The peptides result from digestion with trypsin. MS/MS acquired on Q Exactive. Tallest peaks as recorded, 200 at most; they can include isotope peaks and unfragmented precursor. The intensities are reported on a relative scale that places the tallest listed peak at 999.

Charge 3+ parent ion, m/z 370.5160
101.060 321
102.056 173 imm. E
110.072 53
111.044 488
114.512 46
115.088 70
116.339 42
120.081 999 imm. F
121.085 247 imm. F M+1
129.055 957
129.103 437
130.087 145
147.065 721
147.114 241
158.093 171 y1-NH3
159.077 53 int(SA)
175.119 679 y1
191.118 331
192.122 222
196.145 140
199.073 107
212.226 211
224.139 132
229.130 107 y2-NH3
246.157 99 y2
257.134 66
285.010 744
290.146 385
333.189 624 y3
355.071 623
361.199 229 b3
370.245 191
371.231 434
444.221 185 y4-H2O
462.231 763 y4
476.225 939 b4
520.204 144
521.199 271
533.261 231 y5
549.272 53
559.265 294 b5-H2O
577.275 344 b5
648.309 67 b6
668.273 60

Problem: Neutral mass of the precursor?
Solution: Result 1108.526 Da; calc: (m/z − 1.00728) × 3.

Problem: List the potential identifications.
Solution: {"RGFDTAESAR": "almost certain, 99%"}

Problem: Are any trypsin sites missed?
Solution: Yes; the enzyme missed 1, after R1.

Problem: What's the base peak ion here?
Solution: Assignment for m/z 120.081: imm. F, i.e. the immonium ion of phenylalanine.

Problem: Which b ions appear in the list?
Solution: b3, b4, b5 and b6.

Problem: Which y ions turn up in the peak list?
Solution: y1, y2, y3, y4 and y5.